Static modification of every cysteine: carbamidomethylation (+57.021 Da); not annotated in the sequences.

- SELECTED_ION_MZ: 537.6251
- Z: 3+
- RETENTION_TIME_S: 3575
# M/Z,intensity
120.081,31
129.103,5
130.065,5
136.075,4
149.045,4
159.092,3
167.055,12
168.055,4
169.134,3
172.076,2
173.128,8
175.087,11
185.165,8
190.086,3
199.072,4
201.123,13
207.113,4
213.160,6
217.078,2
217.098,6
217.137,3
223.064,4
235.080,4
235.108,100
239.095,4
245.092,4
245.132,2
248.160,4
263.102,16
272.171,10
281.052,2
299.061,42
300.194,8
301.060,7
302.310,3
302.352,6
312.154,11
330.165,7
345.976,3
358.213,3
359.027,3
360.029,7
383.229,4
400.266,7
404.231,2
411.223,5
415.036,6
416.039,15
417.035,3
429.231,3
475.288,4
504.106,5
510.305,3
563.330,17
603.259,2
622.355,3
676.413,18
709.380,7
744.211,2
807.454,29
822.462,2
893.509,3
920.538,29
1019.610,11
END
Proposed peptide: DFESLVLMLYKPR, 0.99
Modifications: none
Elemental formula: C75H119N17O20S
Monoisotopic mass: 1609.8538 Da
Precursor error: -0.2 ppm
Neutral mass: 1609.853 Da
Peak assignments: [(235.108, "a2"), (120.081, "F immonium"), (807.454, "y6"), (920.538, "y7"), (676.413, "y5"), (563.330, "y4"), (263.102, "b2"), (201.123, "internal SL"), (1019.610, "y8"), (312.154, "internal ESL-H2O"), (272.171, "y2"), (185.165, "internal LV-CO"), (300.194, "internal SLV"), (173.128, "internal SL-CO"), (400.266, "y3"), (330.165, "internal ESL"), (213.160, "internal LV"), (136.075, "Y immonium"), (245.092, "b2-H2O"), (429.231, "internal ESLV"), (510.305, "y8++"), (217.137, "internal LM-CO"), (358.213, "internal LML"), (404.231, "y6++"), (245.132, "internal LM")]

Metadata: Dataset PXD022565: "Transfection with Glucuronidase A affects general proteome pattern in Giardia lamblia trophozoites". Sample origin: Giardia duodenalis assemblage B. Conditions of this sample: strain: WBC6; material: trophozoites; genotype: wild type (untransfected); medium: modified TYI-S-33. The protease used was trypsin. Instrument used: Q Exactive HF. Fragmentation used: HCD.